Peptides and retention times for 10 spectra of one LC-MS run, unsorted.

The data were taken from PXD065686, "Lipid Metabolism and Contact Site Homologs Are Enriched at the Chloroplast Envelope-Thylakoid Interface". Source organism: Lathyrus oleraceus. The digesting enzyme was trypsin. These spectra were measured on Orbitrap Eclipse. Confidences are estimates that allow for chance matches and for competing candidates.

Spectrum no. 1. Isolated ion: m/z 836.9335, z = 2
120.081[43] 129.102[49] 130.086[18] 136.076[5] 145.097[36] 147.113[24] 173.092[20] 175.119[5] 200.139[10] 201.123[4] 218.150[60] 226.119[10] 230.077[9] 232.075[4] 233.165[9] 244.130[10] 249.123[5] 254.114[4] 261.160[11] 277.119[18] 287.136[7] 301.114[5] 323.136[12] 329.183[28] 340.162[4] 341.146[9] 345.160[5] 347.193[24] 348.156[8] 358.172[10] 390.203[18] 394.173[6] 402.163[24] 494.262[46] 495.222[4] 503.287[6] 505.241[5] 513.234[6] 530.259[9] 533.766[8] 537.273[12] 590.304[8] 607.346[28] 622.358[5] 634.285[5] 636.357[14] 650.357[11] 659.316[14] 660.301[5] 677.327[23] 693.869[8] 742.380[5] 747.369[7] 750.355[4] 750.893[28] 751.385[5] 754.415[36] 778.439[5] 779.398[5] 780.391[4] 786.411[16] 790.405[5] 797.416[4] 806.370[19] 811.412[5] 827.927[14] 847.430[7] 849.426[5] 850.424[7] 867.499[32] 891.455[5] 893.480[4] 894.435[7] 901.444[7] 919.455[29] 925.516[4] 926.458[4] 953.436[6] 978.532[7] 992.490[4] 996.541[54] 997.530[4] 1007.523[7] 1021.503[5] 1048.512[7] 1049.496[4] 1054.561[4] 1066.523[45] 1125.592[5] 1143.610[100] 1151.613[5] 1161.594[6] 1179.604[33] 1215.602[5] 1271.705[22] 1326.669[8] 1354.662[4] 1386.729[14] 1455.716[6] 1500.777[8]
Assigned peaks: [(1143.610, "y9"), (218.150, "y2"), (996.541, "y8"), (129.102, "y1-H2O"), (494.262, "y4"), (1066.523, "b9"), (120.081, "immonium F"), (145.097, "a2"), (754.415, "y6"), (1179.604, "b10"), (867.499, "y7"), (919.455, "b8"), (607.346, "y5"), (329.183, "y3-H2O"), (750.893, "y12++"), (147.113, "y1"), (402.163, "b4"), (347.193, "y3"), (677.327, "b6"), (1271.705, "y10"), (173.092, "b2"), (806.370, "b7"), (390.203, "internal FEL"), (130.086, "y1-NH3"), (277.119, "internal FE"), (786.411, "y13++"), (827.927, "prec-H2O++"), (1386.729, "y11"), (636.357, "y10++"), (659.316, "b6-H2O"), (537.273, "internal FELF"), (261.160, "internal LF"), (358.172, "internal NDK"), (244.130, "internal DK"), (200.139, "y2-H2O"), (530.259, "b5"), (230.077, "internal ND"), (233.165, "internal LF-CO"), (348.156, "internal FEA"), (693.869, "y11++"), (1500.777, "y12"), (533.766, "b9++"), (590.304, "b10++"), (1326.669, "b11"), (287.136, "b3"), (901.444, "b8-H2O"), (978.532, "y8-H2O"), (1048.512, "b9-H2O"), (513.234, "b5-NH3"), (503.287, "internal ELFL"), (1455.716, "b12"), (1161.594, "b10-H2O"), (1151.613, "a10"), (742.380, "y12-NH3++"), (1125.592, "y9-H2O"), (505.241, "internal NDKF"), (249.123, "internal FE-CO"), (660.301, "b6-NH3"), (301.114, "internal AND"), (891.455, "a8"), (201.123, "y2-NH3"), (1049.496, "b9-NH3")]
Best candidate: TANDKFELFLFEAK
Certainty: 99%
Recorded at 87.1 min

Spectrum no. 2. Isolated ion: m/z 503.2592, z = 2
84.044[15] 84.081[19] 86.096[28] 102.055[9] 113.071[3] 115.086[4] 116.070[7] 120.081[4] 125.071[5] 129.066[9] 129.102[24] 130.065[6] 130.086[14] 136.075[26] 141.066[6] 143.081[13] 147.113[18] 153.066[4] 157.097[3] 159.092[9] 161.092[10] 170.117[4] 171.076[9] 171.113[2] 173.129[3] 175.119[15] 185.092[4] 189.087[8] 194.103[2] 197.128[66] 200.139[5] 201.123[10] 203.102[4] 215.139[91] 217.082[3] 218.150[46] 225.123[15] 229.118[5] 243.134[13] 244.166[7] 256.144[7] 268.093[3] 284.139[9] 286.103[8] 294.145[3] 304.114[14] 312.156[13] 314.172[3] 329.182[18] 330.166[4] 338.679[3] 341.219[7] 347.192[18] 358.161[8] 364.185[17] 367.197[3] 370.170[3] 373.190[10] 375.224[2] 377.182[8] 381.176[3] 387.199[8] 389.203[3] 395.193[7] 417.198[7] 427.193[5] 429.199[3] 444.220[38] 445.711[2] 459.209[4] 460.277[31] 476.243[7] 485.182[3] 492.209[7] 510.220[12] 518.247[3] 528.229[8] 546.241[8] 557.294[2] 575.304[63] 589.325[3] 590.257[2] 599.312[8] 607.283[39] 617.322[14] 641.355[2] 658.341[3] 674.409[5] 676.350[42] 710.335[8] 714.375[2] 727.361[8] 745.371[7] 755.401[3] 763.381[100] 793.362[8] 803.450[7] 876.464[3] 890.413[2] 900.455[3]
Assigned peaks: [(763.381, "y7"), (215.139, "a2"), (575.304, "y5"), (218.150, "y2"), (676.350, "y6"), (460.277, "y4"), (86.096, "immonium L/I"), (129.102, "y1-H2O"), (84.081, "immonium K-NH3"), (329.182, "y3-H2O"), (147.113, "y1"), (347.192, "y3"), (84.044, "immonium E-H2O"), (225.123, "b2-H2O"), (304.114, "internal STD"), (130.086, "y1-NH3"), (243.134, "b2"), (312.156, "b3-H2O"), (373.190, "y7-H2O++"), (161.092, "internal ST-CO"), (201.123, "y2-NH3"), (171.076, "internal ST-H2O"), (102.055, "a1"), (546.241, "b5"), (189.087, "internal ST"), (528.229, "b5-H2O"), (286.103, "internal STD-H2O"), (358.161, "internal DLE"), (417.198, "internal LSTD"), (745.371, "y7-H2O"), (200.139, "y2-H2O"), (229.118, "internal DL"), (330.166, "b3"), (459.209, "internal TDLE"), (658.341, "y6-H2O"), (429.199, "internal DLEA"), (518.247, "a5"), (338.679, "y6++"), (217.082, "internal TD"), (876.464, "y8"), (314.172, "internal LEA"), (557.294, "y5-H2O")]
Best candidate: ELSTDLEAK
Certainty: 99%
Probable second peptide in the scan: KVASSGSPWYGPDR/3 at m/z 502.92, with y1 175.119, y3 387.199, y4 444.220, y5 607.283, b7 617.322, b8 714.375, y6 793.362, y7 890.413, b9 900.455
Recorded at 29.4 min

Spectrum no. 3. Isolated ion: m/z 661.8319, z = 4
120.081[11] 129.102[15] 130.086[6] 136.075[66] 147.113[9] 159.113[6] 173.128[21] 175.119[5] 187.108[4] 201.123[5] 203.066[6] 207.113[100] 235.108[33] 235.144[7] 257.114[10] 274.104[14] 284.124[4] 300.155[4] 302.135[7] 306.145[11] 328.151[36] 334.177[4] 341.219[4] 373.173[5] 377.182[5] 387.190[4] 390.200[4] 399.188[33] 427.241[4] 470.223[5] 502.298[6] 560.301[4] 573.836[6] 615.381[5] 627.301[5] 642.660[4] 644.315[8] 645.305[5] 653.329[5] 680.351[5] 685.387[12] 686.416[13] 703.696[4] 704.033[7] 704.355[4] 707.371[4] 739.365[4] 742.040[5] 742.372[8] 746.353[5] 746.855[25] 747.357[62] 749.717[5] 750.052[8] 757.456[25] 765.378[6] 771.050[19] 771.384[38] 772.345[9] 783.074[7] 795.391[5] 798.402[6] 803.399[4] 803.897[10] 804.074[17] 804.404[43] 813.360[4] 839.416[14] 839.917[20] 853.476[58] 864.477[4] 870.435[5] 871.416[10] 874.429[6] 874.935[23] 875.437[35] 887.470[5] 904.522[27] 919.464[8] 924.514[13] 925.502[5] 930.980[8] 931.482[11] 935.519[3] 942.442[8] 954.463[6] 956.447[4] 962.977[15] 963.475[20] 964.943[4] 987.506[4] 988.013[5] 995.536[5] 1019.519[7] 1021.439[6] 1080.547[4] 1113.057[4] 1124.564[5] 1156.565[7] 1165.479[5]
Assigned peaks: [(207.113, "a2"), (136.075, "immonium Y"), (804.404, "y22+++ M+1"), (771.384, "y21+++ M+1"), (235.108, "b2"), (904.522, "y8"), (757.456, "y7"), (963.475, "y17++ M+1"), (771.050, "y21+++"), (804.074, "y22+++"), (129.102, "y1-H2O"), (962.977, "y17++"), (274.104, "internal SDA"), (686.416, "y6"), (120.081, "immonium F"), (931.482, "y17-CH4SO++ M+1"), (147.113, "y1"), (930.980, "y17-CH4SO++"), (742.372, "y20+++ M+1"), (919.464, "y16++"), (704.033, "y19+++ M+1"), (1019.519, "y18++"), (302.135, "internal VSD"), (573.836, "y10++"), (954.463, "y17-NH3++"), (130.086, "y1-NH3"), (502.298, "y4"), (615.381, "y5"), (373.173, "internal VSDA"), (742.040, "y20+++"), (887.470, "y16-CH4SO++"), (334.177, "b3"), (387.190, "internal SDAL"), (284.124, "internal VSD-H2O"), (703.696, "y19+++"), (300.155, "internal DAL")]
Best candidate: AYVSDALSSGRM[Oxidation]EDNKFAALNQLK
Certainty: 99%
Recorded at 68.3 min

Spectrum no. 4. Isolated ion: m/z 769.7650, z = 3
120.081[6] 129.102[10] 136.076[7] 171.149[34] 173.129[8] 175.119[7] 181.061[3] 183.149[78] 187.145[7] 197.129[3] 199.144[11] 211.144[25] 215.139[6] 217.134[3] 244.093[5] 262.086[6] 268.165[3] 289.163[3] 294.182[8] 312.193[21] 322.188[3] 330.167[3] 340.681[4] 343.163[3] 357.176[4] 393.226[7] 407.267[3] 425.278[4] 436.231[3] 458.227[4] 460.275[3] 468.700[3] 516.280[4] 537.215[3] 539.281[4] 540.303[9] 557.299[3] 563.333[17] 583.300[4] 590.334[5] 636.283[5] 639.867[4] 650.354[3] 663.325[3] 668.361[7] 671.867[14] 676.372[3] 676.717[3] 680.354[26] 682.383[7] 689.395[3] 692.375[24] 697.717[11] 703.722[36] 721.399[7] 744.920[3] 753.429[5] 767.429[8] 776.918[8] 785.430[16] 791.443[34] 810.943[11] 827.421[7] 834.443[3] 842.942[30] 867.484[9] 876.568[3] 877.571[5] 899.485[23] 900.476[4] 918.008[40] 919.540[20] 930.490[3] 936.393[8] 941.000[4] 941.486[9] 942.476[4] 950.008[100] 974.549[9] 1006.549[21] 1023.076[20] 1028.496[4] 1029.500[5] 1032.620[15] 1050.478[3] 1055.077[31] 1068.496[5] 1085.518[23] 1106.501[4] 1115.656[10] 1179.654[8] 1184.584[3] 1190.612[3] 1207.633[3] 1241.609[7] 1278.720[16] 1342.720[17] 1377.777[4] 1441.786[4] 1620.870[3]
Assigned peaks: [(950.008, "y16++"), (183.149, "internal PI-CO"), (918.008, "y16-CH4SO++"), (703.722, "y18+++"), (171.149, "a2"), (791.443, "y7"), (1055.077, "y18++"), (842.942, "y14++"), (211.144, "internal PI"), (692.375, "y6"), (899.485, "y15++"), (312.193, "internal PIT"), (1006.549, "y17++"), (919.540, "y8"), (1023.076, "y18-CH4SO++"), (563.333, "y5"), (1342.720, "y11"), (785.430, "y13++"), (1278.720, "y11-CH4SO"), (1032.620, "y9"), (671.867, "y11++"), (199.144, "b2"), (810.943, "y14-CH4SO++"), (1115.656, "y10-CH4SO"), (867.484, "y15-CH4SO++"), (540.303, "internal PITLD"), (974.549, "y17-CH4SO++"), (294.182, "internal PIT-H2O"), (776.918, "y13-NH3++"), (1179.654, "y10"), (175.119, "y1"), (136.076, "immonium Y"), (187.145, "internal IT-CO"), (721.399, "y12++"), (393.226, "y3"), (668.361, "internal PITLDQ"), (215.139, "internal IT"), (120.081, "immonium F"), (753.429, "y13-CH4SO++"), (244.093, "internal DQ"), (590.334, "y10++"), (458.227, "internal TLDQ"), (639.867, "y11-CH4SO++"), (941.000, "y16-H2O++"), (357.176, "internal LDQ"), (1441.786, "y12"), (425.278, "internal PITL"), (343.163, "internal DQV"), (330.167, "internal TLD"), (322.188, "y2"), (460.275, "y8++"), (197.129, "internal VP"), (1620.870, "y14-CH4SO")]
Best candidate: VVPITLDQVYM[Oxidation]LKVEGIAFR
Certainty: 99%
Recorded at 101.6 min

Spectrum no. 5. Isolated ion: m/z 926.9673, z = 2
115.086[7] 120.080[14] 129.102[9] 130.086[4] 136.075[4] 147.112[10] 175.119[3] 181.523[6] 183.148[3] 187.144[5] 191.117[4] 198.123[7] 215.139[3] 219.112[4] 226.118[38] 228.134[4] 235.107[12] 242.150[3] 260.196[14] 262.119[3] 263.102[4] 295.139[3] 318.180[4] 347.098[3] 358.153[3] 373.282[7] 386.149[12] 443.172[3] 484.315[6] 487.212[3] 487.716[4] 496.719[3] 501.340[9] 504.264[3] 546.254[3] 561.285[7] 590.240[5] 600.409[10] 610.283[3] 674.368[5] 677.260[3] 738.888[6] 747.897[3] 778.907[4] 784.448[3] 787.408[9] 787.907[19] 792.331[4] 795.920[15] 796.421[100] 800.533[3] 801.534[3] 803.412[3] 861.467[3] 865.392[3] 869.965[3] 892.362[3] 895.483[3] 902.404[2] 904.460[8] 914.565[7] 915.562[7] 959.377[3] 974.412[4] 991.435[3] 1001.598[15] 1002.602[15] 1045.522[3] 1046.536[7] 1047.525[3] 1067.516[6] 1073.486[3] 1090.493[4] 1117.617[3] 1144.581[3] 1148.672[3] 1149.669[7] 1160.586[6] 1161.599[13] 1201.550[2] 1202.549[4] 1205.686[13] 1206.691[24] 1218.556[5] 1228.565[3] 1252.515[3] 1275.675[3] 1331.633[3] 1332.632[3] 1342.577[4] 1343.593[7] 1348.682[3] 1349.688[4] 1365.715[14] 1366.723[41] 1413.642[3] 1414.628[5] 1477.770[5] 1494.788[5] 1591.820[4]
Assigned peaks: [(1001.598, "y9"), (1002.602, "y9 M+1"), (795.920, "y14++"), (260.196, "y2"), (120.080, "immonium F"), (1365.715, "y12"), (1205.686, "y11"), (386.149, "internal PQC[Carbamidomethyl]"), (235.107, "a2"), (147.112, "y1"), (600.409, "y5"), (129.102, "y1-H2O"), (787.408, "y14-NH3++"), (501.340, "y4"), (915.562, "y8 M+1"), (914.565, "y8"), (373.282, "y3"), (738.888, "y13-NH3++"), (484.315, "y4-NH3"), (674.368, "y12-H2O++"), (590.240, "internal PQC[Carbamidomethyl]GF"), (130.086, "y1-NH3"), (263.102, "b2"), (1349.688, "y12-NH3 M+1"), (443.172, "internal PQC[Carbamidomethyl]G"), (800.533, "y7"), (1148.672, "y10"), (1348.682, "y12-NH3")]
Best candidate: DFPQC[Carbamidomethyl]GFSNTVVQILK
Certainty: 99%
Recorded at 98.4 min

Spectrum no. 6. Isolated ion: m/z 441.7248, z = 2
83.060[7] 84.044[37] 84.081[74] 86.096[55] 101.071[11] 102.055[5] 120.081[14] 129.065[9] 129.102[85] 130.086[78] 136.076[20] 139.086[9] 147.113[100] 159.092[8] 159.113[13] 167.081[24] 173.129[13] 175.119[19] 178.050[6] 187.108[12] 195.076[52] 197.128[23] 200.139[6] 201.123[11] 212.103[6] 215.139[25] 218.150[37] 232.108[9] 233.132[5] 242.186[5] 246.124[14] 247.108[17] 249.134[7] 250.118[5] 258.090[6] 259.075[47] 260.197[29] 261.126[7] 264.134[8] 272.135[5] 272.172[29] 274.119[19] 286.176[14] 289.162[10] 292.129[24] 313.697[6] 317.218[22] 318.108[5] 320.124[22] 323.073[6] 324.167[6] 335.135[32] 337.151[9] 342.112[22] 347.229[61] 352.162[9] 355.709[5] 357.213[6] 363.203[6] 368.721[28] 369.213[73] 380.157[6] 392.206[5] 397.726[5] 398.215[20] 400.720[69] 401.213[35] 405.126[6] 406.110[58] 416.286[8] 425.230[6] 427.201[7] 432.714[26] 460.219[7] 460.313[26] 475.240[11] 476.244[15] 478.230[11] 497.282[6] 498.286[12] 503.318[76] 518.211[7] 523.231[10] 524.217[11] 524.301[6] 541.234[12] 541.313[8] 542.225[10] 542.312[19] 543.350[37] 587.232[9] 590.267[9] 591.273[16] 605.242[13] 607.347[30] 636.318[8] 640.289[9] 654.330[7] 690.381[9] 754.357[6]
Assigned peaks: [(147.113, "y1"), (129.102, "y1-H2O"), (130.086, "y1-NH3"), (84.081, "immonium K-NH3"), (347.229, "y3"), (406.110, "b3-NH3"), (86.096, "immonium L/I"), (259.075, "b2-NH3"), (543.350, "y5-CH4SO"), (84.044, "immonium Q-NH3"), (607.347, "y5"), (260.197, "y2"), (460.313, "y4"), (605.242, "b5-H2O"), (101.071, "a1"), (690.381, "y6-CH4SO"), (518.211, "b4-H2O"), (258.090, "b2-H2O"), (405.126, "b3-H2O"), (212.103, "b2-CH4SO"), (242.186, "y2-H2O")]
Best candidate: QM[Oxidation]M[Oxidation]LSLK
Certainty: 99%
Recorded at 21.3 min

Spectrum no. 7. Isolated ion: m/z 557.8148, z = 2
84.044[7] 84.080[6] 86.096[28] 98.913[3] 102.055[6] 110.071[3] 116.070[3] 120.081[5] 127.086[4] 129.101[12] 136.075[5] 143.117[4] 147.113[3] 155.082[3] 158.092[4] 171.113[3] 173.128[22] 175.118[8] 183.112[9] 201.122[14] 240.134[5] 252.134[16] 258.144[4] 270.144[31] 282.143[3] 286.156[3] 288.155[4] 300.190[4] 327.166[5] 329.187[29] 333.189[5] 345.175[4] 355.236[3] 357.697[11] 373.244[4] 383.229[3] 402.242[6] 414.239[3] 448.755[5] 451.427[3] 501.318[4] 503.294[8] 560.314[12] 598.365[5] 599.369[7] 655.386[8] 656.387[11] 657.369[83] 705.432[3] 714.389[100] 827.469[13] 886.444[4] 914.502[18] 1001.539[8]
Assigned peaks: [(714.389, "y8"), (657.369, "y7"), (270.144, "b3-H2O"), (329.187, "y7++"), (86.096, "immonium L/I"), (173.128, "a2"), (914.502, "y10"), (201.122, "b2"), (827.469, "y9"), (560.314, "y6"), (357.697, "y8++"), (183.112, "b2-H2O"), (503.294, "y5"), (175.118, "y1"), (1001.539, "y11"), (448.755, "y10-H2O++"), (333.189, "y3"), (240.134, "internal SLG-H2O"), (158.092, "y1-NH3"), (143.117, "internal LG-CO"), (288.155, "b3"), (345.175, "internal SSLG"), (258.144, "internal SLG"), (127.086, "internal GP-CO"), (383.229, "b4-H2O"), (414.239, "y9++"), (171.113, "internal LG"), (155.082, "internal GP")]
Best candidate: LSSLGPGGLTGR
Certainty: 99%
Recorded at 45.2 min

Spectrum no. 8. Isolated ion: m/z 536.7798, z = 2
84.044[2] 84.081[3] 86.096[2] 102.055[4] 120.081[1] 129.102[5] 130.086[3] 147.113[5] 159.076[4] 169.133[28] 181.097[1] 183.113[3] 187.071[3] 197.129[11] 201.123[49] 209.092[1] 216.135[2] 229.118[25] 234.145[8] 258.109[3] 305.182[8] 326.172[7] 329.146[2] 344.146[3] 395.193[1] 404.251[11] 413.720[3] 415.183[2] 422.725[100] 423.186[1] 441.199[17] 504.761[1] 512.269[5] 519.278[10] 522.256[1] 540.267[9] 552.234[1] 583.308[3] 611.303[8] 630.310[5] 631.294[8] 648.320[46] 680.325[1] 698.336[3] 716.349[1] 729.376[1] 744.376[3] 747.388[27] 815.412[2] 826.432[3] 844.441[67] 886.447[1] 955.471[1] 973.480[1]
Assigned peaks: [(422.725, "y8++"), (844.441, "y8"), (201.123, "a2"), (648.320, "y6"), (169.133, "internal PV-CO"), (747.388, "y7"), (229.118, "b2"), (441.199, "internal PVED"), (404.251, "y4"), (197.129, "internal PV"), (519.278, "y5"), (540.267, "internal PVEDV"), (631.294, "y6-NH3"), (611.303, "internal PVEDVA"), (305.182, "y3"), (234.145, "y2"), (326.172, "b3"), (129.102, "y1-H2O"), (630.310, "y6-H2O"), (147.113, "y1"), (159.076, "internal AS"), (102.055, "immonium E"), (344.146, "internal VED"), (826.432, "y8-H2O"), (84.081, "immonium K-NH3"), (413.720, "y8-H2O++"), (130.086, "y1-NH3"), (84.044, "immonium E-H2O"), (216.135, "y2-H2O"), (415.183, "internal EDVA"), (955.471, "y9-H2O"), (729.376, "y7-H2O"), (973.480, "y9")]
Best candidate: VEPVEDVASK
Certainty: 99%
Probable second peptide in the scan: DAAALPEEEK/2 at m/z 536.76, with b2 187.071, b3 258.109, b4 329.146, y6 744.376, y7 815.412, y8 886.447
Recorded at 24.7 min

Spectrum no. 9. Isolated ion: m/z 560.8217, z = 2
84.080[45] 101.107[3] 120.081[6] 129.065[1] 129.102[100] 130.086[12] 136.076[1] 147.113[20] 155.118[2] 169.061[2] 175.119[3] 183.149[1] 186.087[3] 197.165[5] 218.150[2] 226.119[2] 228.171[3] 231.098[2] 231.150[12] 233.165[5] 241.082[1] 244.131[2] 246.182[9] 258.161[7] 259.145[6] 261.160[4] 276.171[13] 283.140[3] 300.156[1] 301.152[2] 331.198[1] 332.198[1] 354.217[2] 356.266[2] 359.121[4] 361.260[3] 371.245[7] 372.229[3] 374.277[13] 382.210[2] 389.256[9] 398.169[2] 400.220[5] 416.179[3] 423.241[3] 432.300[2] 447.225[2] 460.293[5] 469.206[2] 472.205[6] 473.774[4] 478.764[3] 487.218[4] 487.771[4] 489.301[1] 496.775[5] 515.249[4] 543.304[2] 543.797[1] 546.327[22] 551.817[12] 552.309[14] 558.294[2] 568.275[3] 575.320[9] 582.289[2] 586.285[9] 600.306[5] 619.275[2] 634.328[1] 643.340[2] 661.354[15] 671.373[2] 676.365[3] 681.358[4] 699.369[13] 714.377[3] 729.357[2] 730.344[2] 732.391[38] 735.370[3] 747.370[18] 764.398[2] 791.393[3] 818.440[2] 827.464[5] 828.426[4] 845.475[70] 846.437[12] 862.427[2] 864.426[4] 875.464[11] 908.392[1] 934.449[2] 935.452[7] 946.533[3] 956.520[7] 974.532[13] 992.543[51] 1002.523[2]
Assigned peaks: [(129.102, "y1-H2O"), (845.475, "y8"), (992.543, "y9"), (84.080, "immonium K-NH3"), (732.391, "y7"), (546.327, "y5"), (147.113, "y1"), (747.370, "b7"), (661.354, "y6"), (552.309, "prec-NH3++"), (974.532, "b9"), (374.277, "y3"), (276.171, "b2"), (551.817, "prec-H2O++"), (130.086, "y1-NH3"), (875.464, "b8"), (246.182, "y2"), (389.256, "b3"), (575.320, "b5"), (371.245, "b3-H2O"), (956.520, "b9-H2O"), (258.161, "b2-H2O"), (259.145, "b2-NH3"), (120.081, "immonium F"), (827.464, "y8-H2O"), (233.165, "internal FL-CO"), (460.293, "b4"), (496.775, "y9++"), (400.220, "internal GDKV"), (487.771, "b9++"), (359.121, "internal ADGD"), (261.160, "internal FL"), (372.229, "b3-NH3"), (714.377, "y7-H2O"), (478.764, "b9-H2O++"), (361.260, "a3"), (946.533, "a9"), (423.241, "y8++"), (416.179, "internal DGDK"), (228.171, "y2-H2O"), (101.107, "a1"), (729.357, "b7-H2O"), (643.340, "y6-H2O"), (730.344, "b7-NH3"), (244.131, "internal DK"), (447.225, "internal FLAD"), (558.294, "b5-NH3"), (356.266, "y3-H2O"), (432.300, "a4"), (301.152, "internal GDK"), (332.198, "internal FLA"), (300.156, "internal LAD"), (489.301, "y4")]
Best candidate: KFLADGDKVK
Certainty: 99%
Recorded at 15.8 min

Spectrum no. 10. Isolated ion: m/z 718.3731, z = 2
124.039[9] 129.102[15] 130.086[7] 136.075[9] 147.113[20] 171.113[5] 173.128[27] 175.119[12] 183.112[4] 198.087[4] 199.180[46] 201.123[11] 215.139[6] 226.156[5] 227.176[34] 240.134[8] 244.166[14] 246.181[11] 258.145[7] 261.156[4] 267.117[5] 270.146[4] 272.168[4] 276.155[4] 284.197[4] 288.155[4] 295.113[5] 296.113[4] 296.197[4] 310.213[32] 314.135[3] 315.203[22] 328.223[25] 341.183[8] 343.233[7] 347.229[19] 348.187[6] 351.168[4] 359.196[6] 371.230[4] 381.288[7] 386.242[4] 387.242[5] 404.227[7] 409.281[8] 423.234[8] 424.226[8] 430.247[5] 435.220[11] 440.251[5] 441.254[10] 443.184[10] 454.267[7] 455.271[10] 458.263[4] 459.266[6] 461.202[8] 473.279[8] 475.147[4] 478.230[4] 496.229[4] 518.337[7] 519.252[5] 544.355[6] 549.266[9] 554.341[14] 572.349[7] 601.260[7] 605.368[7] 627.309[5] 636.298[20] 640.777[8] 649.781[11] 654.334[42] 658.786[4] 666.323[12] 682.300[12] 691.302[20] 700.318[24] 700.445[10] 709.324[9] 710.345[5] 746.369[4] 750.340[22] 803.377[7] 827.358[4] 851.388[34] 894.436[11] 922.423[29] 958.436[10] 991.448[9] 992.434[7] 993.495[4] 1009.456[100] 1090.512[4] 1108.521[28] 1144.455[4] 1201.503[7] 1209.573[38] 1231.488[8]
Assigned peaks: [(1009.456, "y11"), (199.180, "a2"), (1209.573, "y13"), (851.388, "y9"), (227.176, "b2"), (310.213, "b3-H2O"), (922.423, "y10"), (1108.521, "y12"), (173.128, "internal TV-CO"), (328.223, "b3"), (750.340, "y8"), (147.113, "y1"), (636.298, "y7"), (129.102, "y1-H2O"), (201.123, "internal TV"), (435.220, "y5"), (549.266, "y6"), (991.448, "y11-H2O"), (240.134, "internal VSA-H2O"), (409.281, "b4-H2O"), (258.145, "internal VSA"), (992.434, "y11-NH3"), (130.086, "y1-NH3"), (348.187, "y4"), (215.139, "internal LT"), (288.155, "internal TVS"), (261.156, "y3"), (1090.512, "y12-H2O"), (270.146, "internal TVS-H2O"), (183.112, "internal TV-H2O"), (496.229, "y11-H2O++")]
Best candidate: ILTVSATNSNSSGGK
Certainty: 99%
Recorded at 24.1 min